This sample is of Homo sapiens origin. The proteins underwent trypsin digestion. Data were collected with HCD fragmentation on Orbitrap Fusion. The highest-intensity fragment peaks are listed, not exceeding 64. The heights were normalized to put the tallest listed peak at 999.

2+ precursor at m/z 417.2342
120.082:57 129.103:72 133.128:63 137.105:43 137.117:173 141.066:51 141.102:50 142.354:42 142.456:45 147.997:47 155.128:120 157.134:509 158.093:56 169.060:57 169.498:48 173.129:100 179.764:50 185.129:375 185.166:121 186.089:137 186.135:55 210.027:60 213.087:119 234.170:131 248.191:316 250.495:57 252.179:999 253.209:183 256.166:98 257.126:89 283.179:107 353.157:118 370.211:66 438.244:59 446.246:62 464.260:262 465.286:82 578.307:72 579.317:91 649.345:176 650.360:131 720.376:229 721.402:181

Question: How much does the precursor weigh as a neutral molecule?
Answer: 832.454 Da [(m/z − 1.00728) × 2].

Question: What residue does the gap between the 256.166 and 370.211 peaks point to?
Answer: Taking the difference yields 114.045, in agreement with asparagine (N), residue mass 114.043.

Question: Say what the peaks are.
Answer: y1 (155.13); y2 (252.18); y4 (464.26); y5 (578.31); y6 (649.35); y7 (720.38); b2 (185.13); b3 (256.17); b4 (370.21); y1-H2O (137.12); y2-H2O (234.17); y4-H2O (446.25); a2 (157.13); internal-AN-CO (158.09); internal-AN (186.09); internal-PD (213.09); internal-AAN (257.13)

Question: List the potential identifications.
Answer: LAANPDPK[+8.0142] (confidence 0.99)

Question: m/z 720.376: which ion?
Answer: The m/z 720.376 peak is y7, meaning the last 7 residues (AANPDPK), charge 1+.